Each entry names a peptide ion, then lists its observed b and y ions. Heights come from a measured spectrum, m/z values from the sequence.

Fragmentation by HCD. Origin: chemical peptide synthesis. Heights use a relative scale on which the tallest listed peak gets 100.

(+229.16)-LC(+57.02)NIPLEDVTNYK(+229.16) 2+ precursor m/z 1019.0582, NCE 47
343.2543 100 b1
376.2757 38 y1
503.2849 91 b2
539.3391 18 y2
617.3278 92 b3
653.3820 9 y3
730.4119 14 b4
754.4297 6 y4
853.4981 3 y5
968.5250 1 y6
1184.6183 2 b8

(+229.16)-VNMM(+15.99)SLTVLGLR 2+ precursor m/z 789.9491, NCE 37
175.1190 89 y1
329.2386 100 b1
345.2245 11 y3
443.2816 56 b2
458.3085 11 y4
557.3770 22 y5
574.3220 33 b3
658.4246 11 y6
771.5087 33 y7
858.5407 33 y8
1022.5212 11 b7
1250.6595 11 y11

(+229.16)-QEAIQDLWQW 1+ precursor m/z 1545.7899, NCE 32
358.2288 9 b1
487.2714 18 b2
558.3085 34 b3
671.3926 30 b4
799.4511 21 b5
914.4781 100 b6
1027.5621 50 b7
1213.6415 21 b8
1341.7001 18 b9

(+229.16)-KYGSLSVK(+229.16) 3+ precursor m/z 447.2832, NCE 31
238.1757 2 y2++
261.1679 3 b2++
281.6917 1 y3++
289.6786 1 b3++
333.1946 3 b4++
376.2757 93 y1
389.7367 1 b5++
433.2527 3 b6++
475.3441 48 y2
521.3285 15 b2
562.3762 100 y3
578.3500 21 b3
665.3820 47 b4
675.4603 7 y4
762.4922 1 y5
778.4661 7 b5
819.5137 2 y6
865.4981 3 b6

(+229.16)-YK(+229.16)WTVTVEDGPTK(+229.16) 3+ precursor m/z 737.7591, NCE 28
287.6917 9 y3++
375.7494 4 b2++
376.2757 13 y1
393.2336 6 b1
438.2372 1 y6++
468.7890 7 b3++
477.3234 4 y2
519.3129 20 b4++
568.8470 37 b5++
574.3762 22 y3
619.3709 54 b6++
631.3976 67 y4
668.9051 40 b7++
733.4264 67 b8++
746.4246 31 y5
750.4915 1 b2
790.9399 100 b9++
819.4506 29 b10++
875.4672 24 y6
910.0219 3 y12++
918.5009 2 b12++
974.5356 8 y7
1037.6184 2 b4
1075.5833 11 y8
1174.6517 2 y9
1237.7345 2 b6
1275.6993 1 y10

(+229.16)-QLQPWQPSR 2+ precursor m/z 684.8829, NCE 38
175.1190 39 y1
262.1510 2 y2
358.2288 96 b1
359.2037 31 y3
471.3128 51 b2
487.2623 8 y4
599.3714 100 b3
673.3416 4 y5
696.4242 4 b4
770.3944 46 y6
882.5035 11 b5
898.4530 10 y7
1010.5621 10 b6
1011.5370 26 y8

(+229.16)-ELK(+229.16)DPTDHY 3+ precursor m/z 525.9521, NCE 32
182.0812 9 y1
319.1401 15 y2
359.2128 2 b1
415.2810 5 b3++
434.1670 4 y3
472.7945 96 b4++
521.3209 3 b5++
571.8447 7 b6++
629.3582 100 b7++
632.2675 17 y5
697.8876 3 b8++

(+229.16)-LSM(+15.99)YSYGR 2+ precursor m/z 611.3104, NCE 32
175.1190 100 y1
232.1404 13 y2
343.2543 89 b1
395.2037 15 y3
430.2863 30 b2
482.2358 15 y4
577.3217 26 b3
645.2991 25 y5
740.3850 25 b4
792.3345 9 y6
827.4171 40 b5
879.3665 30 y7
990.4804 25 b6
1047.5018 24 b7

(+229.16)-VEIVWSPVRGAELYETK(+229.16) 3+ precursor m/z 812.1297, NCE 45
329.2386 36 b1
376.2757 35 y1
458.2812 100 b2
477.3234 25 y2
571.3653 61 b3
606.3660 12 y3
648.3873 1 b9++
670.4337 52 b4
746.4221 2 y11++
769.4293 13 y4
776.9379 3 b12++
833.4799 1 b13++
856.5130 13 b5
882.5134 8 y5
882.9777 1 y13++
932.5120 2 y14++
943.5450 17 b6
979.5329 2 b15++
1011.5560 4 y6
1053.5753 1 y16++
1082.5931 2 y7
1139.6146 9 y8
1295.7157 1 y9

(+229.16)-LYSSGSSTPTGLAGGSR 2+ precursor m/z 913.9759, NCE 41
175.1190 40 y1
262.1510 6 y2
319.1725 7 y3
343.2543 100 b1
376.1939 17 y4
447.2310 17 y5
506.3176 43 b2
560.3151 5 y6
593.3496 22 b3
617.3365 15 y7
680.3817 14 b4
718.3842 3 y8
737.4031 18 b5
815.4370 39 y9
824.4351 23 b6
911.4672 20 b7
916.4847 7 y10
1003.5167 7 y11
1012.5148 22 b8
1090.5487 5 y12
1147.5702 9 y13
1234.6022 11 y14
1267.6367 5 b11
1321.6343 16 y15
1484.6976 16 y16
1652.8329 4 b16

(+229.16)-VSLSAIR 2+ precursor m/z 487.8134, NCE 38
175.1190 100 y1
288.2030 4 y2
329.2386 23 b1
359.2401 2 y3
416.2707 14 b2
446.2722 6 y4
529.3547 17 b3
559.3562 6 y5
616.3867 44 b4
646.3882 32 y6
687.4238 71 b5
800.5079 16 b6